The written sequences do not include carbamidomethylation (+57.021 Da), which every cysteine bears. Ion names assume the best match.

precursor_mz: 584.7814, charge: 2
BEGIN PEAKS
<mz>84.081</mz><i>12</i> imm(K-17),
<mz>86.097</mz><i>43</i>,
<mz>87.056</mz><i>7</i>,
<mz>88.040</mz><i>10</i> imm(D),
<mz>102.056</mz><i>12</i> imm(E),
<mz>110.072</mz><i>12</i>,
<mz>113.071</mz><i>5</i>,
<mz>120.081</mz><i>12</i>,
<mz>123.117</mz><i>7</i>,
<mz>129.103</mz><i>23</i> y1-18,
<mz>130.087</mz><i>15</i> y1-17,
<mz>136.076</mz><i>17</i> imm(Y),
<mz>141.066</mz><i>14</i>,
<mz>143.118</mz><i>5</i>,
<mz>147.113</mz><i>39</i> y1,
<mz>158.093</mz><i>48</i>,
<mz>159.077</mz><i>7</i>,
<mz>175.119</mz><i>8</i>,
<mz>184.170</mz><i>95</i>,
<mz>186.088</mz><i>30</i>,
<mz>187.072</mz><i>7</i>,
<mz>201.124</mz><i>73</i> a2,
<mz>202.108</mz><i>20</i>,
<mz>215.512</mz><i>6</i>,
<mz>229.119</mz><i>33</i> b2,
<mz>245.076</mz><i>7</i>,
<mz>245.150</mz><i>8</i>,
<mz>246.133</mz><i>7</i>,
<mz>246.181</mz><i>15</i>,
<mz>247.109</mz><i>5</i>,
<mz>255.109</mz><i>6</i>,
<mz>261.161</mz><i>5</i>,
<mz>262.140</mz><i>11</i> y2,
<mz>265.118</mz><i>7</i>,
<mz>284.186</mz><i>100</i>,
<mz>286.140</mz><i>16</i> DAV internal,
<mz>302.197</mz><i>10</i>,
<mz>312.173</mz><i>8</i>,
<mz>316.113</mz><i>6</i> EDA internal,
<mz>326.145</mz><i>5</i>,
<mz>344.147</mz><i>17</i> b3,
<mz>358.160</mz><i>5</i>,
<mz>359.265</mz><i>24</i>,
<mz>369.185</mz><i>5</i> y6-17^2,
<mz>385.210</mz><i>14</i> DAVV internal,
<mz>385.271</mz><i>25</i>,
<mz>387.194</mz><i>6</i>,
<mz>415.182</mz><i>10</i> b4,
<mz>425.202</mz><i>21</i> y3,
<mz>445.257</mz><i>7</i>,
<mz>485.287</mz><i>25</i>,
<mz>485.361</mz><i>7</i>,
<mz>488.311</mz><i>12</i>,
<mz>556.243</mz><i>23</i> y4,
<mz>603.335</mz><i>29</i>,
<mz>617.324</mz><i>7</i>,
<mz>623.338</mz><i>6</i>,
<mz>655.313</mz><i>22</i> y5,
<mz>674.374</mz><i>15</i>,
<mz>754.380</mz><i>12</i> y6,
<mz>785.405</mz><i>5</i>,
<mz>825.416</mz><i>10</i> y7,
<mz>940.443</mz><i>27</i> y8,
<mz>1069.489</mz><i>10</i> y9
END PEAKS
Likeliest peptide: VEDAVVMYDK
Estimated confidence: confident, 99%
Lower-ranked matches: none close
Modifications: none; Monoisotopic mass: 1167.5482 Da; Mass error: +0.1 ppm; Matched intensity: 39%; Cleavages seen: 9 of 9; Protein: RNA-binding protein, putative (Esi_0208_0011, D7FQT7); Residues: 201-210; Neutral mass: 1167.548 Da; Residues the ladder does not order: none

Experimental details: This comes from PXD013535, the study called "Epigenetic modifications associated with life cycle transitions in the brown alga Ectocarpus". Sampled organism(s): Ectocarpus siliculosus. Digestion was done with trypsin. Setup: Q Exactive HF-X, HCD.